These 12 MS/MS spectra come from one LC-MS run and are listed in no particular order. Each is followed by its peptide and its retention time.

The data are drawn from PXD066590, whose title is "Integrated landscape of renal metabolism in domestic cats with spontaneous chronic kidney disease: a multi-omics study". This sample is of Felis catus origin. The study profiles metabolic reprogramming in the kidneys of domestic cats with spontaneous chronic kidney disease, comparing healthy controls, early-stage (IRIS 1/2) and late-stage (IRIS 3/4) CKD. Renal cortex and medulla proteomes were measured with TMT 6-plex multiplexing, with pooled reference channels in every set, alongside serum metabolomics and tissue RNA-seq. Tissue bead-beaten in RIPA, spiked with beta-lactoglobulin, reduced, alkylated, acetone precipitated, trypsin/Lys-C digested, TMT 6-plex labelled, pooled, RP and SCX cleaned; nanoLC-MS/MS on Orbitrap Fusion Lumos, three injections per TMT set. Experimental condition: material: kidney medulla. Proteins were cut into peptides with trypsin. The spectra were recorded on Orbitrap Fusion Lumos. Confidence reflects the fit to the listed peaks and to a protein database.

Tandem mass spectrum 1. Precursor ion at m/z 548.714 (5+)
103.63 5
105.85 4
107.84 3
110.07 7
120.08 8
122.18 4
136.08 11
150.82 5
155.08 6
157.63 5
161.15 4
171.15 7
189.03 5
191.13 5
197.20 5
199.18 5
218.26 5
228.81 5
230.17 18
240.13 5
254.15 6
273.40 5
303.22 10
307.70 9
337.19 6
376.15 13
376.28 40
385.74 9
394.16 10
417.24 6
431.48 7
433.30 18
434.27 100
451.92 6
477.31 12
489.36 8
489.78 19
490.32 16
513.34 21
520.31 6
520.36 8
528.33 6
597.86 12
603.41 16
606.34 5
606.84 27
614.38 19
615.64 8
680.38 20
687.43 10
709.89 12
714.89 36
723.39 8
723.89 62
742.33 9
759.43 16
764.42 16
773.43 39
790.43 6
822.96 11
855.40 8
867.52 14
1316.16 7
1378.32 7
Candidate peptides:
1) (+229.16)-ILELNREDFSVVVEPGVTHK(+229.16) 0.99
Peak assignments: 110.07 -> Imm-H, 120.08 -> Imm-F, 155.08 -> internal PG, 230.17 -> whole tag, 254.15 -> internal PGV, 307.70 -> y3²⁺, 376.28 -> y1, 385.74 -> y5²⁺, 434.27 -> y6²⁺, 489.78 -> y7-H2O²⁺, 513.34 -> y2, 597.86 -> y9²⁺, 606.84 -> b8²⁺, 614.38 -> y3, 680.38 -> b9²⁺, 714.89 -> b10-H2O²⁺, 723.89 -> b10²⁺, 764.42 -> b11-H2O²⁺, 773.43 -> b11²⁺, 822.96 -> b12²⁺, 867.52 -> y6
Recorded at 124.7 min

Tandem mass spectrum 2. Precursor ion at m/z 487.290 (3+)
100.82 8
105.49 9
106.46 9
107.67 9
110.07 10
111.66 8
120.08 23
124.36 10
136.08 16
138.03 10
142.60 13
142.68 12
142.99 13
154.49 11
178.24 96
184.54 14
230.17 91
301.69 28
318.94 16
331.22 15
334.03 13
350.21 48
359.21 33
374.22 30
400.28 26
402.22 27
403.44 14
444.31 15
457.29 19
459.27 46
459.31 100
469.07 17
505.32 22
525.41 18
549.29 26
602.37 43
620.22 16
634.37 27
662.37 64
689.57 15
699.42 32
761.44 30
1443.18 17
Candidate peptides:
1) (+229.16)-GDFLVPPEK(+229.16) 0.99
Peak assignments: 120.08 -> Imm-F, 230.17 -> whole tag, 301.69 -> y3²⁺, 350.21 -> y4²⁺, 374.22 -> a2, 402.22 -> b2, 505.32 -> y2, 549.29 -> b3, 602.37 -> y3, 634.37 -> a4, 662.37 -> b4, 699.42 -> y4, 761.44 -> b5
Recorded at 103.5 min

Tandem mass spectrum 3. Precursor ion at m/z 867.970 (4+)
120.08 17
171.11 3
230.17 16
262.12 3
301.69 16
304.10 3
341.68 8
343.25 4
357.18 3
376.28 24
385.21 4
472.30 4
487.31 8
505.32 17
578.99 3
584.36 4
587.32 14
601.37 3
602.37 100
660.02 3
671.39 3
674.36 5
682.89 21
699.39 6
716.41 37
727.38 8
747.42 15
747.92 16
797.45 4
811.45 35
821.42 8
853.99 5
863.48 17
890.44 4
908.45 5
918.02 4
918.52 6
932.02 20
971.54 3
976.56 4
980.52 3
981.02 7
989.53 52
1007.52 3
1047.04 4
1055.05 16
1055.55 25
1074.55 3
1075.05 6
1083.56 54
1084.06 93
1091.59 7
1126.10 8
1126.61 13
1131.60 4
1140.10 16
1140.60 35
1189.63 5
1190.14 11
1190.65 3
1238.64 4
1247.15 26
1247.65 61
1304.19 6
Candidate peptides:
1) (+229.16)-IEDSFSVK(+229.16)EQLQDMGLVDLFNPEK(+229.16) 0.99
Peak assignments: 120.08 -> Imm-F, 171.11 -> internal GL, 230.17 -> whole tag, 262.12 -> internal FN, 301.69 -> y3²⁺, 304.10 -> internal DMG, 343.25 -> b1, 357.18 -> internal LQD, 376.28 -> y1, 385.21 -> internal GLVD, 472.30 -> b2, 487.31 -> y2-H2O, 505.32 -> y2, 584.36 -> y3-H2O, 587.32 -> b3, 602.37 -> y3, 674.36 -> b4, 682.89 -> b8²⁺, 699.39 -> y4-NH3, 716.41 -> y4, 747.42 -> b9²⁺, 747.92 -> b9²⁺ isotope, 811.45 -> b10²⁺, 821.42 -> b5, 863.48 -> y5, 890.44 -> b6-H2O, 908.45 -> b6, 932.02 -> b12²⁺, 976.56 -> y6, 980.52 -> b13-H2O²⁺, 981.02 -> b13-NH3²⁺, 989.53 -> b13²⁺, 1007.52 -> b7, 1055.05 -> b14²⁺, 1055.55 -> b14²⁺ isotope, 1075.05 -> b15-NH3²⁺, 1083.56 -> b15²⁺, 1084.06 -> b15²⁺ isotope, 1091.59 -> y7, 1131.60 -> b16-NH3²⁺, 1140.10 -> b16²⁺, 1140.60 -> b16²⁺ isotope, 1189.63 -> b17²⁺, 1190.14 -> b17²⁺ isotope, 1190.65 -> y8, 1238.64 -> b18-NH3²⁺, 1247.15 -> b18²⁺, 1247.65 -> b18²⁺ isotope
Recorded at 156.3 min

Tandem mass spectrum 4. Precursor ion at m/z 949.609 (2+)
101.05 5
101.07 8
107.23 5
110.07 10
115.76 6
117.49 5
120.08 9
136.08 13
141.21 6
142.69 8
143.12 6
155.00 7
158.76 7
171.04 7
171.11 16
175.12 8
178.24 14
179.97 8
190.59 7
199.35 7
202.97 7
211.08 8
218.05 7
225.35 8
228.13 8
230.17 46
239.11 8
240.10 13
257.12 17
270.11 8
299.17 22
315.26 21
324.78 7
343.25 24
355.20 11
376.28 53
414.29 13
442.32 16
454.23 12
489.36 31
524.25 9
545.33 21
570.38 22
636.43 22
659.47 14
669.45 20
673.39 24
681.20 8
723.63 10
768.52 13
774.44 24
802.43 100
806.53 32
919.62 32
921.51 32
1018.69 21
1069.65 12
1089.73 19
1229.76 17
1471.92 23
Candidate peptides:
1) (+229.16)-IVQVVTAEAVAVLK(+229.16) 0.99
Peak assignments: 101.07 -> Imm-Q, 230.17 -> whole tag, 315.26 -> a1, 343.25 -> b1, 376.28 -> y1, 442.32 -> b2, 489.36 -> y2, 570.38 -> b3, 659.47 -> y4, 669.45 -> b4, 768.52 -> b5, 1069.65 -> b8, 1229.76 -> y10
Recorded at 156.9 min

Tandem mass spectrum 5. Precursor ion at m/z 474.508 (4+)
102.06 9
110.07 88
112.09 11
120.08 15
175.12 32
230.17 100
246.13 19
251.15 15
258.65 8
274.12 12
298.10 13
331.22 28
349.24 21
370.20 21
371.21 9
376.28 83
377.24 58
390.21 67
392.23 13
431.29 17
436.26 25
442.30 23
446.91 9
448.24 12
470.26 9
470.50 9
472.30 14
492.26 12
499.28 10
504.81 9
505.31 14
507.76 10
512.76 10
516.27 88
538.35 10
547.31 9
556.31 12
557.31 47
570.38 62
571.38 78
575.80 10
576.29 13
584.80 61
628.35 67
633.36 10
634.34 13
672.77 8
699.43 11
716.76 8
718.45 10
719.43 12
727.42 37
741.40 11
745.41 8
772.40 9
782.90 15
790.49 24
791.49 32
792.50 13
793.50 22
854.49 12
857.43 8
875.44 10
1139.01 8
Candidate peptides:
1) (+229.16)-TPEAVHC(+57.02)LLEQGRR 0.99
Peak assignments: 102.06 -> Imm-E, 110.07 -> Imm-H, 112.09 -> Imm-R-NH3, 175.12 -> y1, 230.17 -> whole tag, 246.13 -> internal C(+57.02)L-CO, 258.65 -> y4²⁺, 274.12 -> internal C(+57.02)L, 298.10 -> internal HC(+57.02), 331.22 -> b1, 371.21 -> y3-NH3, 390.21 -> y9³⁺, 436.26 -> y7²⁺, 446.91 -> y11³⁺, 470.26 -> prec-NH3⁴⁺, 470.50 -> prec-NH3⁴⁺ isotope, 499.28 -> y4-NH3, 507.76 -> y8-NH3²⁺, 512.76 -> b7²⁺, 516.27 -> y8²⁺, 557.31 -> b3, 575.80 -> y9-H2O²⁺, 576.29 -> y9-NH3²⁺, 584.80 -> y9²⁺, 628.35 -> b4, 634.34 -> y10²⁺, 699.43 -> a5, 727.42 -> b5, 741.40 -> y6-NH3, 782.90 -> b12²⁺, 854.49 -> y7-NH3
Recorded at 40.1 min

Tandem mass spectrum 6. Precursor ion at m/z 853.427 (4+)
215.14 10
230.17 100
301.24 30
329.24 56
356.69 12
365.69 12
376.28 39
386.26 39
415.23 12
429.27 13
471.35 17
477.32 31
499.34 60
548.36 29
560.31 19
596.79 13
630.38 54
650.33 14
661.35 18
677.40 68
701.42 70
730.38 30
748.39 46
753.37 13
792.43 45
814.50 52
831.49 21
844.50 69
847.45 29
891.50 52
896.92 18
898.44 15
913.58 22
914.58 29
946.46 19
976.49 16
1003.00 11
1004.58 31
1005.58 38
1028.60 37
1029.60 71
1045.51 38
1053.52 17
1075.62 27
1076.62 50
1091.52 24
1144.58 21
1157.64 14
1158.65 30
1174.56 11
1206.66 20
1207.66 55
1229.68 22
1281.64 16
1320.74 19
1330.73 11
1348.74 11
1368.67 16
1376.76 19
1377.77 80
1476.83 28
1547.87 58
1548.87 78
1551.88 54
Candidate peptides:
1) (+229.16)-AGAMTSVEDTLTIVTADHSHVFTFGGYTPR 0.99
Peak assignments: 230.17 -> whole tag, 429.27 -> b3, 560.31 -> b4, 650.33 -> y6, 661.35 -> b5, 730.38 -> b6-H2O, 748.39 -> b6, 753.37 -> y13²⁺, 847.45 -> b7, 896.92 -> y16²⁺, 898.44 -> y8, 946.46 -> y17²⁺, 976.49 -> b8, 1003.00 -> y18²⁺, 1045.51 -> y9, 1053.52 -> y19²⁺, 1091.52 -> b9, 1144.58 -> y10, 1174.56 -> b10-H2O, 1281.64 -> y11, 1368.67 -> y12
Another precursor seems to contribute: (+229.16)-VGLMAIVDEATK(+229.16) (2+, m/z 853.00): 376.28 -> y1, 386.26 -> b2, 477.32 -> y2, 499.34 -> b3, 548.36 -> y3, 630.38 -> b4, 677.40 -> y4, 701.42 -> b5, 792.43 -> y5, 814.50 -> b6, 891.50 -> y6, 913.58 -> b7, 1004.58 -> y7, 1028.60 -> b8, 1075.62 -> y8, 1157.64 -> b9, 1206.66 -> y9, 1376.76 -> y11
Recorded at 145.9 min

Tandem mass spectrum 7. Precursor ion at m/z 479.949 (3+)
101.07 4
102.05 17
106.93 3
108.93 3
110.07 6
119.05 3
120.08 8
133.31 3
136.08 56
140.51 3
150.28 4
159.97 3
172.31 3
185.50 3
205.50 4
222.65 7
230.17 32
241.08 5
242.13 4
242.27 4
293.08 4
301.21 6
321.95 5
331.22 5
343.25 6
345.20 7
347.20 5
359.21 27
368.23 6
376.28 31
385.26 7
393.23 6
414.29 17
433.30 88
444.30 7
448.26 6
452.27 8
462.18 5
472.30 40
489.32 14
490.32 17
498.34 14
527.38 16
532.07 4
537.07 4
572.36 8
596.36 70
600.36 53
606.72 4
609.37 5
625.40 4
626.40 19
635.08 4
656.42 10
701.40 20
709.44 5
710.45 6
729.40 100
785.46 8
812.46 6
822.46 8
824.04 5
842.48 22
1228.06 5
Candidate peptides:
1) (+229.16)-EIQELYGK(+229.16) 0.99
Peak assignments: 101.07 -> Imm-Q, 102.05 -> Imm-E, 136.08 -> Imm-Y, 230.17 -> whole tag, 331.22 -> a1, 359.21 -> b1, 376.28 -> y1, 433.30 -> y2, 444.30 -> a2, 472.30 -> b2, 572.36 -> a3, 596.36 -> y3, 600.36 -> b3, 701.40 -> a4, 709.44 -> y4, 729.40 -> b4, 842.48 -> b5
Recorded at 78.7 min

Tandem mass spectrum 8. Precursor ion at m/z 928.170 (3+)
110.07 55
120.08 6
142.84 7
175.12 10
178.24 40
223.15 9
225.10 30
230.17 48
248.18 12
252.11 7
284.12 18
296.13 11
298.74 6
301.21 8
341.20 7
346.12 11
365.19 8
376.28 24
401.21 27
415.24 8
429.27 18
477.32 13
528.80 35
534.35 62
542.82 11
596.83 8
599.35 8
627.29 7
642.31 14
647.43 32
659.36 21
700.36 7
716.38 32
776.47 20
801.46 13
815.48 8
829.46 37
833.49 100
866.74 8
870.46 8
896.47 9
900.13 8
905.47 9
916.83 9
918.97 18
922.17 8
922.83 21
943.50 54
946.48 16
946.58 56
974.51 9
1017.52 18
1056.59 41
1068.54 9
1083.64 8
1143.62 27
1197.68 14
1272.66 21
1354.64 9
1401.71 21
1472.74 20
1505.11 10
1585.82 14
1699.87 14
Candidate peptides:
1) (+229.16)-AQTEGINISEEALNHLGEIGTK(+229.16) 0.99
Peak assignments: 110.07 -> Imm-H, 230.17 -> whole tag, 252.11 -> internal NH, 301.21 -> b1, 346.12 -> internal SEE, 365.19 -> internal LNH, 376.28 -> y1, 429.27 -> b2, 477.32 -> y2, 534.35 -> y3, 599.35 -> y9²⁺, 647.43 -> y4, 659.36 -> b4, 716.38 -> b5, 776.47 -> y5, 815.48 -> y6-H2O, 829.46 -> b6, 833.49 -> y6, 918.97 -> b15²⁺, 922.17 -> prec-H2O³⁺, 943.50 -> b7, 946.58 -> y7, 1056.59 -> b8, 1068.54 -> b18²⁺, 1083.64 -> y8, 1143.62 -> b9, 1197.68 -> y9, 1272.66 -> b10, 1401.71 -> b11, 1472.74 -> b12, 1585.82 -> b13, 1699.87 -> b14
Recorded at 130.7 min

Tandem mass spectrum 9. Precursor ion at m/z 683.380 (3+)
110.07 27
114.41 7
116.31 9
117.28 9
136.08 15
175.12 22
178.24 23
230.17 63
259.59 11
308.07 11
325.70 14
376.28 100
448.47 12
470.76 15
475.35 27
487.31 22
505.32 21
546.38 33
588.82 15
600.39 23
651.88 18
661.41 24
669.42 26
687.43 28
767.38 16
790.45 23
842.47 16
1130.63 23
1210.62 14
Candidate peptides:
1) (+229.16)-SLGLSLSGGEQEDAVK(+229.16) 0.99
Peak assignments: 230.17 -> whole tag, 376.28 -> y1, 475.35 -> y2, 487.31 -> b3, 546.38 -> y3, 600.39 -> b4, 661.41 -> y4, 669.42 -> b5-H2O, 687.43 -> b5, 790.45 -> y5, 1130.63 -> b10
Recorded at 106.6 min

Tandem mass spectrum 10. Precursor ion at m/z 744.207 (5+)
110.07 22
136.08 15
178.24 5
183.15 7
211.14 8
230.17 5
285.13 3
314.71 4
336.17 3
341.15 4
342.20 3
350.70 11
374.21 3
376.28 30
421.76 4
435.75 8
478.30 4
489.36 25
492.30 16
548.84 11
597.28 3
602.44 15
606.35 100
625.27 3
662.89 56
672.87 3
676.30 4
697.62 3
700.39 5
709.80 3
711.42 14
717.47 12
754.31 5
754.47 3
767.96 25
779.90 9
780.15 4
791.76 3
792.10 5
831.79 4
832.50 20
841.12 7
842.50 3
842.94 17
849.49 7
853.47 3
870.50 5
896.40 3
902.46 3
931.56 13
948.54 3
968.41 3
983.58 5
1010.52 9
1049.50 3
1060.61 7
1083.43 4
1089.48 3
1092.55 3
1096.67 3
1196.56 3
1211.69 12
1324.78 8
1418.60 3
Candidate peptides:
1) (+229.16)-RAQDGIILDLPLYPTHPQDFHEVDDLIK(+229.16) 0.99
Peak assignments: 110.07 -> Imm-H, 136.08 -> Imm-Y, 183.15 -> internal LP-CO, 211.14 -> internal LP, 230.17 -> whole tag, 285.13 -> internal FH, 336.17 -> internal PTH, 341.15 -> internal PQD, 342.20 -> internal ILD, 350.70 -> b4²⁺, 374.21 -> internal PLY, 376.28 -> y1, 435.75 -> b6²⁺, 489.36 -> y2, 492.30 -> b7²⁺, 548.84 -> b8²⁺, 602.44 -> y3, 606.35 -> b9²⁺, 625.27 -> internal PQDFH, 662.89 -> b10²⁺, 672.87 -> y9²⁺, 676.30 -> internal PTHPQD, 700.39 -> b4, 711.42 -> b11²⁺, 717.47 -> y4, 754.31 -> internal PQDFHE, 767.96 -> b12²⁺, 791.76 -> b19³⁺, 792.10 -> b19³⁺ isotope, 832.50 -> y5, 842.50 -> a6, 842.94 -> y12²⁺, 849.49 -> b13²⁺, 853.47 -> b6-NH3, 870.50 -> b6, 902.46 -> y13-H2O²⁺, 931.56 -> y6, 948.54 -> b15²⁺, 983.58 -> b7, 1010.52 -> y15²⁺, 1060.61 -> y7, 1096.67 -> b8, 1211.69 -> b9, 1324.78 -> b10
Recorded at 142.6 min

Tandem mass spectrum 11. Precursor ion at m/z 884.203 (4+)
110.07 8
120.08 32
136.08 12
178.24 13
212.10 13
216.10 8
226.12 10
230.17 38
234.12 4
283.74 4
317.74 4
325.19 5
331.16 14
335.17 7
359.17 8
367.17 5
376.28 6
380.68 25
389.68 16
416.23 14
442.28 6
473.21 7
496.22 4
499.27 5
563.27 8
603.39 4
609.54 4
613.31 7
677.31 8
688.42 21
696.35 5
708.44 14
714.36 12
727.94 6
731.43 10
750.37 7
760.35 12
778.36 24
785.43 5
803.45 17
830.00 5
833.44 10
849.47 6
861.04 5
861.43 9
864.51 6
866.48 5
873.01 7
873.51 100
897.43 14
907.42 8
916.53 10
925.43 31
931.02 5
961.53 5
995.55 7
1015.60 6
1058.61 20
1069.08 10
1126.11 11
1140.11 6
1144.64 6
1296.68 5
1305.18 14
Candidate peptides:
1) (+229.16)-ADM(+15.99)NTFPNFNFEDPK(+229.16)FEVIDK(+229.16)PQS 0.99
Peak assignments: 120.08 -> Imm-F, 212.10 -> internal PN, 216.10 -> y2-H2O, 226.12 -> internal PQ, 230.17 -> whole tag, 331.16 -> y3, 359.17 -> internal FPN, 416.23 -> b2, 473.21 -> internal PNFN, 499.27 -> b3-CH4SO, 563.27 -> b3, 613.31 -> b4-CH4SO, 677.31 -> b4, 688.42 -> y4, 714.36 -> b5-CH4SO, 731.43 -> internal PK(+229.16)FE, 750.37 -> a5, 760.35 -> b5-H2O, 778.36 -> b5, 785.43 -> y5-H2O, 803.45 -> y5, 861.43 -> b6-CH4SO, 864.51 -> y11-H2O²⁺, 873.51 -> y11²⁺, 897.43 -> a6, 907.42 -> b6-H2O, 916.53 -> y6, 925.43 -> b6, 931.02 -> y12²⁺, 995.55 -> y13²⁺, 1015.60 -> y7, 1069.08 -> y14²⁺, 1126.11 -> y15²⁺, 1144.64 -> y8, 1296.68 -> y18-NH3²⁺, 1305.18 -> y18²⁺
Recorded at 144.8 min

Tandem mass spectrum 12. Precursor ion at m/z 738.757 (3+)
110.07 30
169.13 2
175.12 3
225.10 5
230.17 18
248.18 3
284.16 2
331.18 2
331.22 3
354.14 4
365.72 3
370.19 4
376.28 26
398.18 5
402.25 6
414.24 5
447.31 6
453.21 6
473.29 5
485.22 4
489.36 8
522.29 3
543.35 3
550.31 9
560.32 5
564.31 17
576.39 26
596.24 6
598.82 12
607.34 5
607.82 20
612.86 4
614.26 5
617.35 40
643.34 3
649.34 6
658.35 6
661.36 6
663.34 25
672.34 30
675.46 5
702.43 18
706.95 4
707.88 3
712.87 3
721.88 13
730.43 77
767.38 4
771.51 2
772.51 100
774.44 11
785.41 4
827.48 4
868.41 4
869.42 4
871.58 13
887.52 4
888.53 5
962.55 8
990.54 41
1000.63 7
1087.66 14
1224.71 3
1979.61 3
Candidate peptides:
1) (+229.16)-TAASGIPYHSEVPVSLK(+229.16) 0.99
Peak assignments: 110.07 -> Imm-H, 225.10 -> internal HS, 230.17 -> whole tag, 284.16 -> internal PVS, 331.22 -> b1, 354.14 -> internal HSE, 376.28 -> y1, 398.18 -> internal PYH, 402.25 -> b2, 453.21 -> internal HSEV, 473.29 -> b3, 485.22 -> internal PYHS, 489.36 -> y2, 560.32 -> b4, 564.31 -> b9²⁺, 576.39 -> y3, 598.82 -> b10-H2O²⁺, 607.82 -> b10²⁺, 612.86 -> y9²⁺, 614.26 -> internal PYHSE, 617.35 -> b5, 663.34 -> b11-H2O²⁺, 672.34 -> b11²⁺, 675.46 -> y4, 702.43 -> a6, 712.87 -> b12-H2O²⁺, 721.88 -> b12²⁺, 730.43 -> b6, 772.51 -> y5, 827.48 -> b7, 871.58 -> y6, 962.55 -> a8, 990.54 -> b8, 1000.63 -> y7, 1087.66 -> y8, 1224.71 -> y9
Another precursor seems to contribute: (+229.16)-GC(+57.02)ITIIGGGDTATC(+57.02)C(+57.02)AK(+229.16) (3+, m/z 738.38): 447.31 -> y2, 607.34 -> y3, 661.36 -> b4, 767.38 -> y4, 774.44 -> b5, 887.52 -> b6
Recorded at 87.8 min